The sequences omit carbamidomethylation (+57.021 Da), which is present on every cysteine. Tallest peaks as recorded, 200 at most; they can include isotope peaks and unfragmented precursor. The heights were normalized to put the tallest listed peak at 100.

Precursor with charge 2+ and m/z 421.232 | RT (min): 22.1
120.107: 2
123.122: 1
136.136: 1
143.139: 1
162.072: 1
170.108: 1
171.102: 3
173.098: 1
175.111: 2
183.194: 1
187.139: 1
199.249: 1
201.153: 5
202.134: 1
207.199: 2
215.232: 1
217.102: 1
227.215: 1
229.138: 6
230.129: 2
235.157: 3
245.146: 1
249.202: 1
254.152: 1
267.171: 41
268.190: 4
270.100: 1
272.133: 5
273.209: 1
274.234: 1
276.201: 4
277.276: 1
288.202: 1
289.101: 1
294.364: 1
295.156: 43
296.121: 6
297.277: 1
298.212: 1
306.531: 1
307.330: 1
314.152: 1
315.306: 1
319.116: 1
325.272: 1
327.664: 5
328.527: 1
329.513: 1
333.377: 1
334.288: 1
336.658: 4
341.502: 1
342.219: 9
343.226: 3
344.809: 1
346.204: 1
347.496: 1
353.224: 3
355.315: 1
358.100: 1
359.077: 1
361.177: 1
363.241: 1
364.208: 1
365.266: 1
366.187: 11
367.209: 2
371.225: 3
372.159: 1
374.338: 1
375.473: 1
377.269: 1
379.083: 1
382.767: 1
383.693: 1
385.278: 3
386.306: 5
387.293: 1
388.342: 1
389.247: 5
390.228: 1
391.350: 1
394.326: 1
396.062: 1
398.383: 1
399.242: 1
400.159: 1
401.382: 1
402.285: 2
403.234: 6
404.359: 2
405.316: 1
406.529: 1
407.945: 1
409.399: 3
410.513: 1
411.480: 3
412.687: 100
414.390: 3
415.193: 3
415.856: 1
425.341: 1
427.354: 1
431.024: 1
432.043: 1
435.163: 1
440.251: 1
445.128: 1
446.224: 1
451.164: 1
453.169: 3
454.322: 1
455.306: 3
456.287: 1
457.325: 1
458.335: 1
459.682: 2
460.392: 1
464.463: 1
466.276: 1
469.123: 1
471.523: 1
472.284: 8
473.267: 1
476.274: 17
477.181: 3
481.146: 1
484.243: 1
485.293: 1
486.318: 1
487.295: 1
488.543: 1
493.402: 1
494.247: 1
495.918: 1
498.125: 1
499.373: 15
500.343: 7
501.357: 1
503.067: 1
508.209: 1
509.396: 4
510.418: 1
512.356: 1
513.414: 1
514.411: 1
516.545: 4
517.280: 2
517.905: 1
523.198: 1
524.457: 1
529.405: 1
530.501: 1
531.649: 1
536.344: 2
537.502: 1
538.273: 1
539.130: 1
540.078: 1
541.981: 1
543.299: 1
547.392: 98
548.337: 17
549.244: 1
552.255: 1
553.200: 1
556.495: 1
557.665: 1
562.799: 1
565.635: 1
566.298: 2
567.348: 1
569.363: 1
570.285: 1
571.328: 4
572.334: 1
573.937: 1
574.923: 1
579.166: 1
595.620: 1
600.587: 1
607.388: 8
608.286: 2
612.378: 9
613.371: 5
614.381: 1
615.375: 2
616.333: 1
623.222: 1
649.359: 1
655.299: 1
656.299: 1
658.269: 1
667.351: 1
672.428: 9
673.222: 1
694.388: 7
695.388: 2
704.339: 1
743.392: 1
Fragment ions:
389.247 → y3
476.274 → y4
694.388 → y6
366.187 → b3
566.298 → b5
667.351 → b6
230.129 → y4-NH3++
649.359 → b6-H2O
695.388 → y6 iso1
Interpretation: FFASITR
Certainty: highly likely, 90%
Mods: none; Formula: C40H60N10O10; Theoretical neutral mass: 840.4494 Da; Backbone bonds with an ion: 5 of 6; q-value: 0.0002; Residues whose order the peaks leave open: F2-A3

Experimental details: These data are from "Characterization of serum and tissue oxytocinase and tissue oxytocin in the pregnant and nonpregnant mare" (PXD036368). The sample originates from Equus caballus. The digesting enzyme was trypsin. Instrument | Orbitrap Fusion.